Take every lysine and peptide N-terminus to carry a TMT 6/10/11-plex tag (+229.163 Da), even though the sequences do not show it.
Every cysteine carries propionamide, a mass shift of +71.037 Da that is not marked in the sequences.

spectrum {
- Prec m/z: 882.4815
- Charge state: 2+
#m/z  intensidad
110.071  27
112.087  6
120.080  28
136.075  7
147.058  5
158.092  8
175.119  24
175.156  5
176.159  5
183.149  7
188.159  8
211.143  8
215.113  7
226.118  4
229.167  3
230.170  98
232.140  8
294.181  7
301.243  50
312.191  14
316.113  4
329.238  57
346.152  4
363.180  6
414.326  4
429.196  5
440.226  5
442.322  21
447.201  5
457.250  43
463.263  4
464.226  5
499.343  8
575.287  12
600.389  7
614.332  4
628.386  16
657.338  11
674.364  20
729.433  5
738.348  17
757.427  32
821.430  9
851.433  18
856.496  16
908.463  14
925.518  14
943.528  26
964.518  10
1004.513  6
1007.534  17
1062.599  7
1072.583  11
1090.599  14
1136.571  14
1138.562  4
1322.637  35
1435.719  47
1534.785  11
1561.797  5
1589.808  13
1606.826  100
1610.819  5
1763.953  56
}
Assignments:
immonium R-NH3	112.087
immonium F	120.080
y1-NH3	158.092
y1	175.119
int(PL-CO)	183.149
int(PL)	211.143
y2-NH3	215.113
tag ion	230.170
y2	232.140
int(PLT-H2O)	294.181
a1	301.243
int(PLT)	312.191
int(GEE)	316.113
b1	329.238
y3-NH3	346.152
y3	363.180
a2	414.326
int(LGEE)	429.196
b2	442.322
y4-NH3	447.201
y4	464.226
b3	499.343
a4	600.389
b4	628.386
y6-NH3	657.338
y6	674.364
a5	729.433
b5	757.427
y7	821.430
b6	856.496
y8	908.463
b7-H2O	925.518
b7	943.528
y9	1007.534
a8	1062.599
b8-H2O	1072.583
b8	1090.599
y10	1136.571
y12	1322.637
y13	1435.719
precursor	1763.953
Candidate peptides:
* VLGEEVSFPLTMGR, probability 99%
Theoretical neutral mass: 1762.9490 Da | Precursor error: -0.3 ppm | Matched intensity: 70% | Bond coverage: 12 of 13 | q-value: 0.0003 | Observed mass: 1762.948 Da

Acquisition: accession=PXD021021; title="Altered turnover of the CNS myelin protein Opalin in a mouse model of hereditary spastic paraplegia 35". Sample organism: Mus musculus. Myelin purified from brain by sucrose gradient; acetone precipitation, DTT reduction, acrylamide alkylation, trypsin digestion, TMTsixplex labelling, OFFGEL fractionation (12 fractions), StageTip desalting; Easy-nLC C18 60 min gradient, Orbitrap Velos HCD top10. Sample details: material: brain myelin; mixed conditions: wild type and FA2H knockout at 6, 13 and 17 months. The enzyme used for digestion was trypsin. Source instrument: LTQ Orbitrap Velos. The peak lists were processed by MaxQuant, which moves fragments of known charge to their 1+ m/z.